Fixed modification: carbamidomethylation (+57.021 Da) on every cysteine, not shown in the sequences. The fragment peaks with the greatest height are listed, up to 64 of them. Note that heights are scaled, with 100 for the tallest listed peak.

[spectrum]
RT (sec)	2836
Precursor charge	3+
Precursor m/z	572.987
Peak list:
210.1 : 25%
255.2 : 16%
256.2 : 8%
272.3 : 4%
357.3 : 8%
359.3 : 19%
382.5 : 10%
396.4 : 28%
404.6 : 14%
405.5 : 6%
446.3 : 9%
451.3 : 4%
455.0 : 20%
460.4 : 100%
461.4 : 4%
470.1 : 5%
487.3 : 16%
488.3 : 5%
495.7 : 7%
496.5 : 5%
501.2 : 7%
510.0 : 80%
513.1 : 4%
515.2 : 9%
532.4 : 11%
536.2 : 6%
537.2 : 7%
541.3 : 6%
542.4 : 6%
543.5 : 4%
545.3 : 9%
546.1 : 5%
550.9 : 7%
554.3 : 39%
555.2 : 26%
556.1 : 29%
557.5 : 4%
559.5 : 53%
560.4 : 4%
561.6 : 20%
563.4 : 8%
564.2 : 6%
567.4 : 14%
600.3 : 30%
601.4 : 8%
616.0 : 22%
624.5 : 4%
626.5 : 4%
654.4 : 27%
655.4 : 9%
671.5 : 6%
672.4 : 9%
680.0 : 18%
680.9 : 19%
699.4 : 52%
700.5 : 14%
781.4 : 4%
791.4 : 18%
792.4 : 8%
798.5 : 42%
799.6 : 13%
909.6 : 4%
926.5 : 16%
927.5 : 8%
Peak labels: 359.3 y3+; 487.3 y4+; 600.3 y5+; 699.4 y6+; 798.5 y7+; 926.5 y8+; 532.4 y9++; 680.9 y12++; 357.3 b3+; 541.3 b5+; 654.4 b6+; 791.4 b7+; 396.4 b7++; 460.4 b8++; 510.0 b9++; 559.5 b10++; 616.0 b11++; 680.0 b12++; 210.1 b2-H2O+; 451.3 b8-H2O++; 488.3 y4+ M+1; 601.4 y5+ M+1; 655.4 b6+ M+1; 700.5 y6+ M+1; 792.4 b7+ M+1; 799.6 y7+ M+1; 927.5 y8+ M+1
Best match: RAEPSLHQVVLQPSR
Confidence: 0.99
Could also be: none found
Modified residues: none
Intensity explained: 65%
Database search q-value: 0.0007
Measured neutral mass: 1715.939 Da
Order not fixed by the main ion series: R1-E3, P4-S5, P13-R15

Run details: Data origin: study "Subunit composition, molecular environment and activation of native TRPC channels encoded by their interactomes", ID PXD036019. The study covers Mus musculus and Rattus norvegicus. The study characterises the subunit composition and interactomes of native TRPC channel complexes in rodent brain by affinity purification of solubilised plasma membrane fractions with TRPC isoform-specific antibodies, followed by LC-MS/MS. Purifications from rat and mouse brain use different detergents, and purifications from TRPC knockout mouse brains serve as specificity controls. Sample conditions: material: brain plasma membrane-enriched fraction; genotype: wild type; extract: solubilised in ComplexioLyte CL-91. Proteins were proteolysed with trypsin. Fragments were measured at unit resolution, so match them within 0.5 m/z.